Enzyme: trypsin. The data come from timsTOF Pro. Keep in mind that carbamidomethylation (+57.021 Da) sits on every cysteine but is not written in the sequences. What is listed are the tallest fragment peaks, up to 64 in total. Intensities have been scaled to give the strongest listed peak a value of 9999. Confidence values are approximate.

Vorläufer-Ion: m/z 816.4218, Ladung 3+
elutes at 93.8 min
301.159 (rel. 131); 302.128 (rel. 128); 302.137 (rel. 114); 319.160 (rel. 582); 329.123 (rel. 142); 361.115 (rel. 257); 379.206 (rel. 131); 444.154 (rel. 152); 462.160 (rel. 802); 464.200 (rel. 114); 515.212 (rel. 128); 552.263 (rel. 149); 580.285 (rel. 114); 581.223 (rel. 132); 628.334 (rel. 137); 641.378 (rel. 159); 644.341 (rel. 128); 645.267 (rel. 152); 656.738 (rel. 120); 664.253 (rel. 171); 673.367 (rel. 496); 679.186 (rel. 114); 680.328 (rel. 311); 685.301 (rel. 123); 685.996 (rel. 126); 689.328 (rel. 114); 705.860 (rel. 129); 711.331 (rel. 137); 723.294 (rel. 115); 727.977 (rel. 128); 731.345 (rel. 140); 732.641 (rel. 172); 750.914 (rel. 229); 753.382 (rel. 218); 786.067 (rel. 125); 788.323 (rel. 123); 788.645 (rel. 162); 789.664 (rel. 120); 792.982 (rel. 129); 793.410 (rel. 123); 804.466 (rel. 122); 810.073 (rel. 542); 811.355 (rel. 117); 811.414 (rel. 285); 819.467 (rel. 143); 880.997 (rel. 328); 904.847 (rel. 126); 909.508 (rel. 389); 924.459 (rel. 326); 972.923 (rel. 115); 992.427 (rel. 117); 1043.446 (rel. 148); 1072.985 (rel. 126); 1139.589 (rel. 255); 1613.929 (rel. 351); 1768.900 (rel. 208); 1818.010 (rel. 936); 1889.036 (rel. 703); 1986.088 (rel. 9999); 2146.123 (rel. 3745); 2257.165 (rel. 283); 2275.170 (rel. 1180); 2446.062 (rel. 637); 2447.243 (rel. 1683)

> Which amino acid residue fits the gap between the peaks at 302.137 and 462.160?
The interval measures 160.023 and matches cysteine (C) with carbamidomethylation, residue mass 160.031.

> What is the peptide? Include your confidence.
TAECPAGFLRPPLIMLSVDGFR
Chance of being right: 99%
Not ruled out: n/a

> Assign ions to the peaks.
y3+ 379.21 | y6+ 680.33 | y7+ 793.41 | y8+ 924.46 | y13++ 750.91 | y14+ 1613.93 | y15++ 881.00 | y16+ 1818.01 | y16++ 909.51 | y17+ 1889.04 | y18+ 1986.09 | y19+ 2146.12 | y20+ 2275.17 | b3+ 302.14 | b4+ 462.16 | b10++ 552.26 | b13++ 705.86 | y20-H2O+ 2257.17 | b4-H2O+ 444.15 | prec+ 2447.24 | internal CPA 329.12 | internal AEC 361.12

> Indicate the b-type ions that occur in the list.
b3, b4, b10 and b13.